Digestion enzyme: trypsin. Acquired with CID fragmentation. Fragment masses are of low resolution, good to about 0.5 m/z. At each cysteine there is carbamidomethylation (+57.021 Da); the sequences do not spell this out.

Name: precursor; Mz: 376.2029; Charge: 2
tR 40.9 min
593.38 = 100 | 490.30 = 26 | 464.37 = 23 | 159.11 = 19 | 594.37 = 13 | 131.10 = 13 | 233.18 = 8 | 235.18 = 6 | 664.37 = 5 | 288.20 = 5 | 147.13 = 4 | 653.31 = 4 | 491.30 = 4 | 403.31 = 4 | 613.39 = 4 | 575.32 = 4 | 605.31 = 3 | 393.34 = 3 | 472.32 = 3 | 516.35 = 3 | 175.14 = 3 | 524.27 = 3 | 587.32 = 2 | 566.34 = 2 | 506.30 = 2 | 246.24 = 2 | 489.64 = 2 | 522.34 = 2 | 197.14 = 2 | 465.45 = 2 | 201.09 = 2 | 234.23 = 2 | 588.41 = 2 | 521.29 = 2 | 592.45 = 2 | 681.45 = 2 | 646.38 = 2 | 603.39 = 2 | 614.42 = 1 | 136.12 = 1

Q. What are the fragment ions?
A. 147.13 = y1, 246.24 = y2, 393.34 = y3, 464.37 = y4, 593.38 = y5, 664.37 = y6, 159.11 = b2, 288.20 = b3, 506.30 = b5, 605.31 = b6, 575.32 = y5-H2O, 646.38 = y6-H2O, 587.32 = b6-H2O, 131.10 = a2, 465.45 = y4 isotope, 594.37 = y5 isotope

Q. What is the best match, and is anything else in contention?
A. SAEAFVK
Match confidence: high, 99%
Also possible: none